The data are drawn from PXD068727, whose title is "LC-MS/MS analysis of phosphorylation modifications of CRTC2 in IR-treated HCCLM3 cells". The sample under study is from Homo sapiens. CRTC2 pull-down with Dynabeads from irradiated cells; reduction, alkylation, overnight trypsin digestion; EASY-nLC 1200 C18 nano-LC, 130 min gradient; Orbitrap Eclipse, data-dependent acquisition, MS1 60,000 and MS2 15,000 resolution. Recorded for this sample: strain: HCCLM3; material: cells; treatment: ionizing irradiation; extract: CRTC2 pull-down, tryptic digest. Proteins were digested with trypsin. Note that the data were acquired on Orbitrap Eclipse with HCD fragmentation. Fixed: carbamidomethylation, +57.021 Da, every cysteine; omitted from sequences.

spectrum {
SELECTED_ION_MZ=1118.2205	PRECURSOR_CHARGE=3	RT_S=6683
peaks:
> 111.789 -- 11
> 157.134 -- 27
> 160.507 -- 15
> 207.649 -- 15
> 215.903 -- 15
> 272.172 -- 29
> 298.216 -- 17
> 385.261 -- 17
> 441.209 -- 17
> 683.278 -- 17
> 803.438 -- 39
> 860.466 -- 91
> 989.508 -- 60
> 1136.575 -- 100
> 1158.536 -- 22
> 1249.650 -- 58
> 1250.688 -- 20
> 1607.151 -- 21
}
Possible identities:
  ALLDFEDKDGDKVVAGDEWLFEGPGTYIPR, probability 0.90
Mods: none
Chemical formula: C153H226N36O49
Monoisotopic mass: 3351.6299 Da
Precursor mass error: +2.9 ppm
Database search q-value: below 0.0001
Protein: Major vault protein (MVP, Q14764)
Measured neutral mass: 3351.640 Da
Assigned peaks: a2 (157.134), y2 (272.172), b3 (298.216), y3 (385.261), y7 (803.438), y8 (860.466), y9 (989.508), y10 (1136.575), y11 (1249.650)